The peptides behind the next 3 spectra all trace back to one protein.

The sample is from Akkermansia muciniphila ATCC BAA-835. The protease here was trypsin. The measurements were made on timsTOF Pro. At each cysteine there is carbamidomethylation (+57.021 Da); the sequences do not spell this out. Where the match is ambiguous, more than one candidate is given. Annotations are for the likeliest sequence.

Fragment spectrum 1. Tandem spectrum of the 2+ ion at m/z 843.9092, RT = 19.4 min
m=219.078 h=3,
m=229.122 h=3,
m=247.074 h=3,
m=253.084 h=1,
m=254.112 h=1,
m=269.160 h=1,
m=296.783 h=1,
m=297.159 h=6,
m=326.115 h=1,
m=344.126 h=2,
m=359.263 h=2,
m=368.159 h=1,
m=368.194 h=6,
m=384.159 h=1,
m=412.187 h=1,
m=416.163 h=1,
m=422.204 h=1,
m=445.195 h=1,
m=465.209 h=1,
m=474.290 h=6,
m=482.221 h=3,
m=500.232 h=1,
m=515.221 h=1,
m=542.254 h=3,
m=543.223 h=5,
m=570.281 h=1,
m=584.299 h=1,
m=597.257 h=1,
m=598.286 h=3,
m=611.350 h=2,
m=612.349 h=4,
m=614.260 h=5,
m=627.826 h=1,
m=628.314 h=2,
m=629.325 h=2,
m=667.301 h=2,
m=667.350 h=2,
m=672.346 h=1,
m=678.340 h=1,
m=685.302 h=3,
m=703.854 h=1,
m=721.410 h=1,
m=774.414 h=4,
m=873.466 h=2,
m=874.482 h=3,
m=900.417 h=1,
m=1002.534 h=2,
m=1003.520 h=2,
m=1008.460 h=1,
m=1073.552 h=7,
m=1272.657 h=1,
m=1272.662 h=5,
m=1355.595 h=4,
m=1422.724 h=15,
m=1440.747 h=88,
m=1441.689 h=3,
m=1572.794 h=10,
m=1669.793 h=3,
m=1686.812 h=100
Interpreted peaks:
* 219.078 = a2
* 247.074 = b2
* 326.115 = b3-H2O
* 344.126 = b3
* 359.263 = y3
* 368.194 = internal PAQA
* 474.290 = y4
* 515.221 = internal VYHD
* 543.223 = b5
* 611.350 = y5
* 614.260 = b6
* 627.826 = y11-H2O^2
* 628.314 = y11-NH3^2
* 672.346 = y12^2
* 685.302 = b7
* 774.414 = y6
* 1002.534 = y8
* 1073.552 = y9
* 1272.657 = y11
* 1422.724 = y13-H2O
* 1440.747 = y13
* 1686.812 = precursor
Peptide candidates: {"DMPAQAAEVYHDLVK": "almost certain, 99%"}

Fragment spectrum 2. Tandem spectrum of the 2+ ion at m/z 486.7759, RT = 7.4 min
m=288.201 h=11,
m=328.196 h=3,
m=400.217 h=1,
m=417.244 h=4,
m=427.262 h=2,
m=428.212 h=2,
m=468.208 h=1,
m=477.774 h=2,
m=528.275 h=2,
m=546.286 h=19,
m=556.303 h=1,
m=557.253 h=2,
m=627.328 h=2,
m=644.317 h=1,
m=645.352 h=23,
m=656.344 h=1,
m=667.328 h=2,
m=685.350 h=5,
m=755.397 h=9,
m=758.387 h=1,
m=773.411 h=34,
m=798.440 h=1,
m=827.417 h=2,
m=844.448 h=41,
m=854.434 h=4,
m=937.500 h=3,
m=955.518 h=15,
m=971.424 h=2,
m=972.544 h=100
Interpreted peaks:
* 288.201 = y2
* 328.196 = b3
* 400.217 = y3-NH3
* 417.244 = y3
* 427.262 = b4
* 428.212 = internal AQVE
* 477.774 = precursor-H2O^2
* 528.275 = y4-H2O
* 546.286 = y4
* 556.303 = b5
* 645.352 = y5
* 685.350 = b6
* 755.397 = y6-H2O
* 773.411 = y6
* 827.417 = y7-NH3
* 844.448 = y7
* 972.544 = precursor
Peptide candidates: {"KAQVEEIR": "almost certain, 99%"}

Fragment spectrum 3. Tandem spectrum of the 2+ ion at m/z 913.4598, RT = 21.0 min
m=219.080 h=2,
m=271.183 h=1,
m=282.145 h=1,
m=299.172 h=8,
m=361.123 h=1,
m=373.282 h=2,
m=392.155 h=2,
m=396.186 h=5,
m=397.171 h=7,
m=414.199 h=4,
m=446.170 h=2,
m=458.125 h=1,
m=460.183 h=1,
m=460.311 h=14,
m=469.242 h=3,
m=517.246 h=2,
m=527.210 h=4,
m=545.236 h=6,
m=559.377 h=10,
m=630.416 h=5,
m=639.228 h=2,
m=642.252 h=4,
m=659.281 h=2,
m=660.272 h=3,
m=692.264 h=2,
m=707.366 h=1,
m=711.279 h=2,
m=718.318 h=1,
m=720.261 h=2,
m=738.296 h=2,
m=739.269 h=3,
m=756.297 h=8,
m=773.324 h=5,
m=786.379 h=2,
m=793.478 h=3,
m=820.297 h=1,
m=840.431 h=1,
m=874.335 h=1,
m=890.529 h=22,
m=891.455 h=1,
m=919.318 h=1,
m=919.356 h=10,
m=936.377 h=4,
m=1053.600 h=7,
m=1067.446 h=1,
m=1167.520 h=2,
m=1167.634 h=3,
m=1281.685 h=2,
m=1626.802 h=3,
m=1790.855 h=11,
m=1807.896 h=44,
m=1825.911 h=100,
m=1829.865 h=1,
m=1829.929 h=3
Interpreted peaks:
* 282.145 = b3-NH3
* 299.172 = b3
* 373.282 = y3
* 392.155 = internal NNY
* 396.186 = b4-H2O
* 397.171 = b4-NH3
* 414.199 = b4
* 460.183 = internal VDMN
* 460.311 = y4
* 517.246 = a5
* 545.236 = b5
* 559.377 = y5
* 630.416 = y6
* 642.252 = b6-NH3
* 659.281 = b6
* 756.297 = b7-NH3
* 773.324 = b7
* 793.478 = y7
* 840.431 = y15-H2O^2
* 890.529 = y8
* 919.356 = b8-NH3
* 936.377 = b8
* 1053.600 = y9
* 1167.634 = y10
* 1281.685 = y11
* 1626.802 = y14
* 1825.911 = precursor
Peptide candidates: {"QAVDMNNYPYAVSLLK": "almost certain, 99%"}

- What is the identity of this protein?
  Tetratricopeptide repeat protein (Amuc_1443, B2UKZ2).

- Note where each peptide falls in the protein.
  QAVDMNNYPYAVSLLK (23-38), DMPAQAAEVYHDLVK (154-168), KAQVEEIR (293-300).

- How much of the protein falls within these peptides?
  Covered: 39 of 460 residues = 8%.